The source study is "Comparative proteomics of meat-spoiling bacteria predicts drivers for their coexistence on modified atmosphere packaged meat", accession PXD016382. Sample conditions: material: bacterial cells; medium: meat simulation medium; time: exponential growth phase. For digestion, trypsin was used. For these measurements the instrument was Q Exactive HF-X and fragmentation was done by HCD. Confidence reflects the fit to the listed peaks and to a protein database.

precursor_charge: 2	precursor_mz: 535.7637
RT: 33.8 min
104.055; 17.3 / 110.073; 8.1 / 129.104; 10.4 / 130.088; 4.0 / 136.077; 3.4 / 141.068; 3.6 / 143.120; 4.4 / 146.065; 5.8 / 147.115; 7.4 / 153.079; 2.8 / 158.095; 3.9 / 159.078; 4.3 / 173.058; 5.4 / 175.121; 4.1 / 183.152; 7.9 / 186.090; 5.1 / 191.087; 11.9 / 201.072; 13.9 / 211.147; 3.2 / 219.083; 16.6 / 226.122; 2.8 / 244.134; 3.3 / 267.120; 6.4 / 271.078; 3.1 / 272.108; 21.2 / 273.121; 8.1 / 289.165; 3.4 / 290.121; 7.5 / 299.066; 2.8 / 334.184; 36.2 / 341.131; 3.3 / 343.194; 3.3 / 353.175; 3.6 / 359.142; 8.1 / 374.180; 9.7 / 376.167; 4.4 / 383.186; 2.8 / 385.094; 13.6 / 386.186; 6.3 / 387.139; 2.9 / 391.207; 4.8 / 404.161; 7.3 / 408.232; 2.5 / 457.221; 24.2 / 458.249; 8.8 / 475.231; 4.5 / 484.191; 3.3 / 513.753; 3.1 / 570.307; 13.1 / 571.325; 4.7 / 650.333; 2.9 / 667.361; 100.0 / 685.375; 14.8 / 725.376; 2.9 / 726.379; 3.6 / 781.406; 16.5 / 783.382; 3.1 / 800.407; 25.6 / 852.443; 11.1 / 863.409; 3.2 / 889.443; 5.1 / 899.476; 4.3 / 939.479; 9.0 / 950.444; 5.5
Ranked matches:
1. MSANPIAN(-17.03)GGR: 75%
2. another sequence or form: 25%
Measured neutral mass: 1069.513 Da
Fragment ions:
667.361 y7
334.184 y7^2+
457.221 y5
272.108 b3-H2O
104.055 imm M
219.083 b2
781.406 y8
201.072 b2-H2O
570.307 y6
191.087 a2
852.443 y9
939.479 y10
273.121 internal-SAN
183.152 internal-PI-CO
290.121 b3
404.161 b4
386.186 y4
186.090 internal-AN
391.207 y8^2+
376.167 a4
159.078 internal-SA
175.121 y1
158.095 y1-NH3
141.068 internal-SA-H2O
289.165 y3
484.191 b5-NH3
211.147 internal-PI
650.333 y7-NH3
387.139 b4-NH3